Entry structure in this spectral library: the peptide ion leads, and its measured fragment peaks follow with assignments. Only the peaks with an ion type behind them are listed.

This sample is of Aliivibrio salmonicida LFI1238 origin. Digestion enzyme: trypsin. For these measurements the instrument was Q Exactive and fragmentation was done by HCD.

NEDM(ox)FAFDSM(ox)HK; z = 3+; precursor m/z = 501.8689
<peaks>
• 110.072 Th, 397 (Imm-H)
• 120.081 Th, 999 (Imm-F)
• 129.102 Th, 371 (y1-H2O+)
• 130.086 Th, 120 (y1-NH3+)
• 147.113 Th, 210 (y1+)
• 191.118 Th, 76 (internal-FA-CO)
• 216.098 Th, 128 (a2+)
• 219.113 Th, 63 (internal-FA)
• 244.093 Th, 76 (b2+)
• 263.069 Th, 68 (internal-DM(ox))
• 266.161 Th, 82 (y2-H2O+)
• 284.171 Th, 121 (y2+)
• 454.240 Th, 68 (y4-CH4SO+)
• 518.239 Th, 91 (y4+)
• 633.265 Th, 134 (y5+)
• 716.336 Th, 77 (y6-CH4SO+)
• 780.339 Th, 121 (y6+)
• 851.370 Th, 65 (y7+)
</peaks>
Reliability: firm

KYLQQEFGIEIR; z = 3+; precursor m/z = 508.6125
<peaks>
• 120.081 Th, 999 (Imm-F)
• 136.076 Th, 135 (Imm-Y)
• 143.118 Th, 142 (internal-GI-CO)
• 158.092 Th, 71 (y1-NH3+)
• 171.113 Th, 75 (internal-GI)
• 175.119 Th, 232 (y1+)
• 240.097 Th, 88 (internal-QE-H2O)
• 242.150 Th, 44 (internal-LQ)
• 258.108 Th, 58 (internal-QE)
• 271.176 Th, 45 (y2-NH3+)
• 288.203 Th, 327 (y2+)
• 300.155 Th, 45 (internal-GIE)
• 387.238 Th, 43 (b3-H2O+)
• 405.249 Th, 101 (b3+)
• 417.245 Th, 242 (y3+)
• 516.280 Th, 59 (b4-NH3+)
• 530.329 Th, 98 (y4+)
• 533.307 Th, 57 (b4+)
• 587.350 Th, 531 (y5+)
• 661.364 Th, 49 (b5+)
• 734.418 Th, 251 (y6+)
• 773.383 Th, 46 (b6-NH3+)
• 790.411 Th, 73 (b6+)
• 863.462 Th, 44 (y7+)
</peaks>
Reliability: firm

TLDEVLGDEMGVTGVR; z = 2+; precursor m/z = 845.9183
<peaks>
• 175.119 Th, 159 (y1+)
• 187.144 Th, 594 (a2+)
• 197.128 Th, 63 (b2-H2O+)
• 201.123 Th, 72 (internal-VT)
• 215.139 Th, 292 (b2+)
• 217.082 Th, 67 (internal-DE-CO)
• 229.118 Th, 125 (internal-LD)
• 245.077 Th, 459 (internal-DE)
• 312.155 Th, 88 (b3-H2O+)
• 330.166 Th, 362 (b3+)
• 331.209 Th, 83 (y3+)
• 344.145 Th, 268 (internal-DEV)
• 358.161 Th, 78 (internal-LDE)
• 431.214 Th, 70 (a4+)
• 432.256 Th, 152 (y4+)
• 441.198 Th, 115 (b4-H2O+)
• 457.229 Th, 57 (internal-LDEV)
• 459.208 Th, 298 (b4+)
• 530.282 Th, 82 (a5+)
• 540.266 Th, 138 (b5-H2O+)
• 558.277 Th, 101 (b5+)
• 588.346 Th, 176 (y6+)
• 719.386 Th, 175 (y7+)
• 848.428 Th, 302 (y8+)
• 963.455 Th, 167 (y9+)
• 1020.477 Th, 999 (y10+)
• 1133.561 Th, 801 (y11+)
• 1232.630 Th, 153 (y12+)
• 1361.673 Th, 45 (y13+)
• 1476.699 Th, 96 (y14+)
</peaks>
Reliability: firm

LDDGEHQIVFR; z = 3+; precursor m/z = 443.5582
<peaks>
• 102.055 Th, 108 (Imm-E)
• 110.072 Th, 999 (Imm-H)
• 120.081 Th, 394 (Imm-F)
• 158.092 Th, 85 (y1-NH3+)
• 175.119 Th, 550 (y1+)
• 187.071 Th, 114 (internal-GE)
• 201.123 Th, 295 (a2+)
• 203.066 Th, 73 (internal-DD-CO)
• 229.118 Th, 198 (b2+)
• 231.061 Th, 131 (internal-DD)
• 266.124 Th, 123 (internal-HQ)
• 288.082 Th, 116 (internal-DDG)
• 305.161 Th, 122 (y2-NH3+)
• 322.187 Th, 270 (y2+)
• 324.130 Th, 103 (internal-GEH)
• 400.232 Th, 550 (y6++)
• 421.255 Th, 326 (y3+)
• 493.264 Th, 263 (y8++)
• 534.339 Th, 460 (y4+)
• 550.778 Th, 246 (y9++)
• 599.285 Th, 103 (y10-H2O++)
• 599.781 Th, 164 (y10-NH3++)
• 608.291 Th, 363 (y10++)
• 645.372 Th, 74 (y5-NH3+)
• 662.398 Th, 599 (y5+)
• 795.325 Th, 72 (b7+)
• 799.456 Th, 219 (y6+)
</peaks>
Reliability: firm

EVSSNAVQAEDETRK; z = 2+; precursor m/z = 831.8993
<peaks>
• 201.123 Th, 759 (a2+)
• 211.107 Th, 130 (b2-H2O+)
• 229.118 Th, 320 (b2+)
• 273.120 Th, 151 (internal-SNA)
• 289.114 Th, 135 (internal-SSN)
• 298.139 Th, 272 (b3-H2O+)
• 360.152 Th, 285 (internal-SSNA)
• 385.173 Th, 59 (b4-H2O+)
• 404.261 Th, 311 (y3+)
• 499.216 Th, 61 (b5-H2O+)
• 533.304 Th, 334 (y4+)
• 570.252 Th, 634 (b6-H2O+)
• 571.240 Th, 200 (b6-NH3+)
• 588.264 Th, 219 (b6+)
• 648.329 Th, 265 (y5+)
• 674.331 Th, 152 (y12++)
• 709.331 Th, 69 (y13-NH3++)
• 717.844 Th, 282 (y13++)
• 777.374 Th, 332 (y6+)
• 822.893 Th, 186 (precursor-H2O++)
• 823.395 Th, 223 (precursor-H2O++ iso1)
• 848.414 Th, 807 (y7+)
• 958.462 Th, 182 (y8-H2O+)
• 959.446 Th, 320 (y8-NH3+)
• 976.468 Th, 999 (y8+)
• 1075.537 Th, 687 (y9+)
• 1146.576 Th, 332 (y10+)
• 1260.623 Th, 173 (y11+)
• 1347.648 Th, 176 (y12+)
• 1434.686 Th, 211 (y13+)
</peaks>
Reliability: firm